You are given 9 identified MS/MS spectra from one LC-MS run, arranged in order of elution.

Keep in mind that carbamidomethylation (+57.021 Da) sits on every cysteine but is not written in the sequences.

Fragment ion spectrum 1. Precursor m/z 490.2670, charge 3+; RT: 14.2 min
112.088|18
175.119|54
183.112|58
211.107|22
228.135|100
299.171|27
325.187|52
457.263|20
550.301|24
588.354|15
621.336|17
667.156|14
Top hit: LNAAGEPVEGTVRR - 90%
Modifications: none
Matched intensity: 71%
Cleavages seen: 6 of 13
Measured neutral mass: 1467.779 Da
Order taken from the database: L1-N2, G5-E6, P7-E9, G10-R13
Peak annotations: 112.088 -> imm. R-NH3; 175.119 -> y1; 211.107 -> b2-NH3; 228.135 -> b2; 299.171 -> b3; 457.263 -> y8^2+; 550.301 -> y10^2+; 588.354 -> y5; 621.336 -> y12^2+

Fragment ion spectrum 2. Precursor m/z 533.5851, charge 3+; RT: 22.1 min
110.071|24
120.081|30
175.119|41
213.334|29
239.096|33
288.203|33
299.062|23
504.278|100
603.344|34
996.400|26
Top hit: LDDGHGSEGGAVSELR - 90%
Modifications: none
Matched intensity: 69%
Cleavages seen: 4 of 15
Measured neutral mass: 1597.733 Da
Order taken from the database: L1-A11, S13-E14
Peak annotations: 110.071 -> imm. H; 175.119 -> y1; 288.203 -> y2; 504.278 -> y4; 603.344 -> y5; 996.400 -> b11

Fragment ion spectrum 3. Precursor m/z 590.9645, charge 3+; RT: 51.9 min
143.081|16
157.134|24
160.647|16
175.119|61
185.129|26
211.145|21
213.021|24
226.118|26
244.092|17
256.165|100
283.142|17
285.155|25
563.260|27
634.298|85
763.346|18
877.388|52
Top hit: AAIAALTGPQNEAEQMR - 90%
Modifications: none
Matched intensity: 85%
Cleavages seen: 7 of 16
Measured neutral mass: 1769.872 Da
Order taken from the database: A4-Q10, E14-M16
Peak annotations: 143.081 -> b2; 157.134 -> int(AI-CO); 175.119 -> y1; 185.129 -> int(AI); 226.118 -> int(PQ); 244.092 -> int(NE); 256.165 -> b3; 283.142 -> int(GPQ); 563.260 -> y4; 634.298 -> y5; 763.346 -> y6; 877.388 -> y7

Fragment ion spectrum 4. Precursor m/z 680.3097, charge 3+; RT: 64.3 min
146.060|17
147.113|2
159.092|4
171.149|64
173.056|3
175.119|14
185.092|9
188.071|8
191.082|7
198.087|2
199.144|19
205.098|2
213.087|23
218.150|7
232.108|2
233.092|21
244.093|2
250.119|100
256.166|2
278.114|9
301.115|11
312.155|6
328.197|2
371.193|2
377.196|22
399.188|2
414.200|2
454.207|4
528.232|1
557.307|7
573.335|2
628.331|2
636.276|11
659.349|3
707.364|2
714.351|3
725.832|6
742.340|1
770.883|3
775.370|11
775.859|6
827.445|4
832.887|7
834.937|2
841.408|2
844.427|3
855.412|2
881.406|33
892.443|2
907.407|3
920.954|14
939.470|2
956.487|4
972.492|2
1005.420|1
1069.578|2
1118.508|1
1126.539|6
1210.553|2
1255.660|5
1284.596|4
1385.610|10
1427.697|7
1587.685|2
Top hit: NYPDVSEVLDRDGSDAMR - 90%
Modifications: none
Matched intensity: 49%
Cleavages seen: 8 of 17
Measured neutral mass: 2037.907 Da
Order taken from the database: N1-Y2, S6-D10, R11-D12, G13-D15, A16-M17
Peak annotations: 173.056 -> int(DG); 175.119 -> y1; 185.092 -> int(PD-CO); 213.087 -> int(PD); 250.119 -> a2; 278.114 -> b2; 312.155 -> int(PDV); 377.196 -> y3; 399.188 -> int(PDVS); 454.207 -> y8^2+; 528.232 -> int(PDVSE); 636.276 -> y6; 725.832 -> y13^2+; 775.370 -> y14^2+; 832.887 -> y15^2+; 881.406 -> y16^2+; 907.407 -> y8
Likely also present: VVGDQLGDWLERNPNQAK [z=3] - 147.113 -> y1; 199.144 -> b2; 218.150 -> y2; 256.166 -> b3; 371.193 -> b4; 557.307 -> y5; 827.445 -> y7; 956.487 -> y8; 1069.578 -> y9; 1255.660 -> y10; 1427.697 -> y12

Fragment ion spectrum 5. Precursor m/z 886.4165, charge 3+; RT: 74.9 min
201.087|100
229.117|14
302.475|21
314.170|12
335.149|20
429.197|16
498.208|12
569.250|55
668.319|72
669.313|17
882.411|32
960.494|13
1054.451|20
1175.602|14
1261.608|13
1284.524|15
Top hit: AELDVIYRDGAGLNDGDDVVAYCR as its M+1 isotope - 85%; or anything else - 15%
Modifications: only the fixed ones
Matched intensity: 79%
Cleavages seen: 9 of 23
Measured neutral mass: 2656.228 Da (M+1 peak)
Order taken from the database: A1-E2, V5-D15, G16-D17, D18-V19, C23-R24
Peak annotations: 201.087 -> b2; 229.117 -> int(LD); 314.170 -> b3; 335.149 -> y2; 429.197 -> b4; 498.208 -> y3; 569.250 -> y4; 668.319 -> y5; 882.411 -> y7; 1054.451 -> y9

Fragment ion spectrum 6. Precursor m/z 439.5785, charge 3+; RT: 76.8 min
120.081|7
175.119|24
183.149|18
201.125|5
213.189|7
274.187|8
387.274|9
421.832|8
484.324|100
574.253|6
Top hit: EYDIAAAVPIVR - 85%; or anything else - 15%
Modifications: none
Matched intensity: 76%
Cleavages seen: 4 of 11
Measured neutral mass: 1315.714 Da
Order taken from the database: E1-V8
Peak annotations: 175.119 -> y1; 274.187 -> y2; 387.274 -> y3; 484.324 -> y4; 574.253 -> b5-H2O

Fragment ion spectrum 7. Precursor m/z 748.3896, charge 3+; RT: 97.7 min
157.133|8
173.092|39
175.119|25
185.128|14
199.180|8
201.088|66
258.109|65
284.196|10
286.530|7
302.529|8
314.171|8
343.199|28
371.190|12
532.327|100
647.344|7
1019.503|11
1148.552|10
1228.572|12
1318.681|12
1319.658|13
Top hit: AEGLLALEQGLEDEKDPFLR - 90%
Modifications: none
Matched intensity: 90%
Cleavages seen: 9 of 19
Measured neutral mass: 2242.147 Da
Order taken from the database: A1-E2, L5-Q9, G10-L11, D13-K15, P17-L19
Peak annotations: 157.133 -> int(LA-CO); 173.092 -> a2; 175.119 -> y1; 185.128 -> int(LA); 201.088 -> b2; 258.109 -> b3; 284.196 -> int(GLL); 314.171 -> int(ALE); 343.199 -> a4; 371.190 -> b4; 532.327 -> y4; 647.344 -> y5; 1019.503 -> y8; 1148.552 -> y9; 1318.681 -> y11

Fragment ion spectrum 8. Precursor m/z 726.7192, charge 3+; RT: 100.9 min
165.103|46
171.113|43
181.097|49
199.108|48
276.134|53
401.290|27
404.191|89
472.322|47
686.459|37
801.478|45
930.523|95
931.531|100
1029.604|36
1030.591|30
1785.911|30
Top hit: FQQVYVGEPTVEDTIAILR - 90%
Modifications: none
Matched intensity: 86%
Cleavages seen: 8 of 18
Measured neutral mass: 2177.136 Da
Order taken from the database: F1-Q2, V4-T10, T14-I15, I17-R19
Peak annotations: 171.113 -> int(PT-CO); 181.097 -> int(PT-H2O); 199.108 -> int(PT); 276.134 -> b2; 401.290 -> y3; 404.191 -> b3; 472.322 -> y4; 686.459 -> y6; 801.478 -> y7; 930.523 -> y8; 931.531 -> y8 isotope; 1029.604 -> y9

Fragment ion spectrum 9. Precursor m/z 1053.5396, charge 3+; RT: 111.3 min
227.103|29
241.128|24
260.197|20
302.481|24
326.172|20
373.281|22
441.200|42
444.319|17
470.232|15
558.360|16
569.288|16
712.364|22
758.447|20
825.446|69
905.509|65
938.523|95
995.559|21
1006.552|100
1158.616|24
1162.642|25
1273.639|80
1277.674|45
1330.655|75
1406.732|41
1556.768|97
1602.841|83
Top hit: TRPDLEIIGYDGPEPVEDGVTFAENALIK - 99%
Modifications: none
Matched intensity: 96%
Cleavages seen: 19 of 28
Measured neutral mass: 3157.597 Da
Order taken from the database: T1-D4, L5-E6, P13-E14, P15-V16, G19-V20, A23-E24, I28-K29
Peak annotations: 227.103 -> int(PE); 241.128 -> b2-NH3; 260.197 -> y2; 326.172 -> int(PDL); 373.281 -> y3; 441.200 -> int(PVED); 444.319 -> y4; 470.232 -> b4; 558.360 -> y5; 712.364 -> b6; 758.447 -> y7; 825.446 -> b7; 905.509 -> y8; 938.523 -> b8; 995.559 -> b9; 1006.552 -> y9; 1158.616 -> b10; 1162.642 -> y11; 1273.639 -> b11; 1277.674 -> y12; 1330.655 -> b12; 1406.732 -> y13; 1556.768 -> b14; 1602.841 -> y15

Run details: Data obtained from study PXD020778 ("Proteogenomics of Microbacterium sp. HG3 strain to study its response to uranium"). Organism of origin: Microbacterium sp. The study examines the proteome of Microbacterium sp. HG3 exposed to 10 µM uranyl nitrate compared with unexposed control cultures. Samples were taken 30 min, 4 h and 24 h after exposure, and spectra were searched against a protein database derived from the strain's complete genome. Conditions of this sample: strain: HG3. The protein sample was treated with trypsin for digestion. The measurements were made on Q Exactive HF.